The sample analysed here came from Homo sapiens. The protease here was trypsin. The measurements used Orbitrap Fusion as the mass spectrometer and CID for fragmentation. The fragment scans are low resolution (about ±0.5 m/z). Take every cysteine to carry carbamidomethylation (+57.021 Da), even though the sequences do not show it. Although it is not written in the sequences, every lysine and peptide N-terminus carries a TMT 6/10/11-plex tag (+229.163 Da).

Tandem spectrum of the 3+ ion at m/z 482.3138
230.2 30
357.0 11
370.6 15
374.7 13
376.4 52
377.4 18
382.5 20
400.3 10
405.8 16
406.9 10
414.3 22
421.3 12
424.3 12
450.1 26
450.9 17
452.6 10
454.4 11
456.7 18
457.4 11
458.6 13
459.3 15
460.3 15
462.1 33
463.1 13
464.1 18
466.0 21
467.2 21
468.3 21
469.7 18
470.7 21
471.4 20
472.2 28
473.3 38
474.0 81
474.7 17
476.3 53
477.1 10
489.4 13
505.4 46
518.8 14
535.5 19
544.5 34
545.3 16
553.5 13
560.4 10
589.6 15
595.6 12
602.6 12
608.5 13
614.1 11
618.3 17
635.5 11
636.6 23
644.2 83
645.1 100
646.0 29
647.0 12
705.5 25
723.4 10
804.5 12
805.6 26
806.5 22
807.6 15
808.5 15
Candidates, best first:
#1 RILQSLEK [highly likely]
Elemental formula: C59[13C]8H119N15[15N]2O17
Precursor error: +1.2 ppm
Cleavages seen: 5 of 7
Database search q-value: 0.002
Protein: Nuclear pore complex protein Nup153 (NUP153, P49790)
Protein positions: 310-317
Taxon: Homo sapiens
Neutral mass: 1443.920 Da
Peak annotations: y(1) 376.4 | y(2) 505.4 | y(3) 618.3 | y(4) 705.5 | y(6)(2+) 474.0 | b(5)(2+) 414.3 | b(7)(2+) 535.5 | b(6)-H2O(2+) 462.1 | precursor-H2O(3+) 476.3 | y(1) M+1 377.4